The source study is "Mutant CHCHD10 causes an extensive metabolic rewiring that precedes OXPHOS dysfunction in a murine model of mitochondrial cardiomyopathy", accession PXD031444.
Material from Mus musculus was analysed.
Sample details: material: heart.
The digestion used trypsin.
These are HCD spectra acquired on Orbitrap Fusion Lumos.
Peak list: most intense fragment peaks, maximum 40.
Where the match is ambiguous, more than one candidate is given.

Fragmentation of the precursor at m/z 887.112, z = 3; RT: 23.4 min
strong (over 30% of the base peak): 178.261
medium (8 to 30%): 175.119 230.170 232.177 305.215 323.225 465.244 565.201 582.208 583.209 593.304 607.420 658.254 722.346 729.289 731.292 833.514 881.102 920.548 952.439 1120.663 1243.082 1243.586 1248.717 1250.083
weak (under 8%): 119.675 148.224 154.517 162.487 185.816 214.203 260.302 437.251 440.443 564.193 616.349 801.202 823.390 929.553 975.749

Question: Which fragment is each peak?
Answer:
175.119 y1
305.215 tag ion
437.251 a1
465.244 b1
593.304 b2
607.420 y2
616.349 y8-17^2
722.346 b3
823.390 b4
833.514 y4
881.102 precursor-18^3
920.548 y5
952.439 b5
1120.663 y7
1248.717 y8

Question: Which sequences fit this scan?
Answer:
- (tmtpro)-C(cam)QETESNEEQSISPEK(tmtpro)R (almost certain)

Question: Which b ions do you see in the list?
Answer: b1, b2, b3, b4 and b5.

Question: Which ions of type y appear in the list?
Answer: y1, y2, y4, y5, y7 and y8.